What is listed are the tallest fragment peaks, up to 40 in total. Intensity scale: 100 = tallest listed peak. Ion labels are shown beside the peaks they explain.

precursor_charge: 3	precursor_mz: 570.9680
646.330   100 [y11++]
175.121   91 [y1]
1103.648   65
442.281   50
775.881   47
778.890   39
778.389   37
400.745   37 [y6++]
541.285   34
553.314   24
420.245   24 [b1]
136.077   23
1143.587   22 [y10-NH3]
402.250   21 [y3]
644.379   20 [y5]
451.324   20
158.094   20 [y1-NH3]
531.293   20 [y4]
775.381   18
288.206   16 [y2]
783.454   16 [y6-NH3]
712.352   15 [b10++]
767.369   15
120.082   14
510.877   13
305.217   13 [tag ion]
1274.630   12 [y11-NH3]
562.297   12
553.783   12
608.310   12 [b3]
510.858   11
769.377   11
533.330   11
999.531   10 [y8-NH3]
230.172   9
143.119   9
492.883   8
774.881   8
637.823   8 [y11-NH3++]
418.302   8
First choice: [+304.2071]-DMGSTDRIENLR
Estimated probability: 0.99
Molecular formula: C63[13C]7H120N20[15N]2O25S
Monoisotopic mass: 1709.8691 Da
Bond coverage: 8 of 11
Measured neutral mass: 1709.882 Da
Residues the ladder does not order: M2-G3, S4-D6

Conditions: The analysed material came from Mus musculus. Sample details: run type: fraction series; material: neocortex; fraction: basic pH fraction 42. Digestion enzyme: trypsin. Data were collected with HCD fragmentation on Orbitrap Exploris 480.